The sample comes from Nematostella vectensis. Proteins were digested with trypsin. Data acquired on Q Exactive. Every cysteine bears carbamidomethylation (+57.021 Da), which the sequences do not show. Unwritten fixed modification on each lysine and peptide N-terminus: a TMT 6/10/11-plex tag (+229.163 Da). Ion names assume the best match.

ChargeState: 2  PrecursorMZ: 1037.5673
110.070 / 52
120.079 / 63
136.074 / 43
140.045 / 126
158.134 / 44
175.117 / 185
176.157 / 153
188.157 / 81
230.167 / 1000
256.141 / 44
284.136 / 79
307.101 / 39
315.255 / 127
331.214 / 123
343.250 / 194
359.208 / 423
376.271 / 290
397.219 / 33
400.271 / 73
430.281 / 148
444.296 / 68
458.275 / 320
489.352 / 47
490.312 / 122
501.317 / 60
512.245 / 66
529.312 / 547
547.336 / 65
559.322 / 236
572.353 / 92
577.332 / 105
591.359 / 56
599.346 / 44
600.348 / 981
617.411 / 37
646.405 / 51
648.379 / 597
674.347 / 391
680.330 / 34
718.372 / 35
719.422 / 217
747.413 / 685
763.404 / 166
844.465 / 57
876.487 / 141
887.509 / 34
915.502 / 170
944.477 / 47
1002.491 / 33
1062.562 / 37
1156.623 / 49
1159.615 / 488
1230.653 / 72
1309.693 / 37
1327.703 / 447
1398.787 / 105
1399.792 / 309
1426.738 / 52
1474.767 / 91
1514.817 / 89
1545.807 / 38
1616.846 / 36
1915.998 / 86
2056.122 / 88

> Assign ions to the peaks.
* 120.079 = imm. F
* 230.167 = tag ion
* 256.141 = internal PW-CO
* 284.136 = internal PW
* 331.214 = a1
* 359.208 = b1
* 376.271 = y1
* 397.219 = internal PWL
* 430.281 = a2
* 458.275 = b2
* 490.312 = y2
* 501.317 = a3
* 512.245 = internal PWLN(+0.98)
* 529.312 = b3
* 572.353 = a4
* 591.359 = y3
* 600.348 = b4
* 648.379 = y4
* 680.330 = internal PAPWLN(+0.98)
* 719.422 = a5
* 747.413 = b5
* 763.404 = y5
* 844.465 = b6
* 876.487 = y6
* 887.509 = a7
* 915.502 = b7
* 1062.562 = y7
* 1159.615 = y8
* 1230.653 = y9
* 1309.693 = y10-H2O
* 1327.703 = y10
* 1426.738 = b11
* 1474.767 = y11
* 1545.807 = y12
* 1616.846 = y13

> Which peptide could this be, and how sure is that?
EVAAFPAPWLN(+0.98)GTNK
Probability correct: 0.99

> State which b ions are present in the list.
b1, b2, b3, b4, b5, b6, b7 and b11.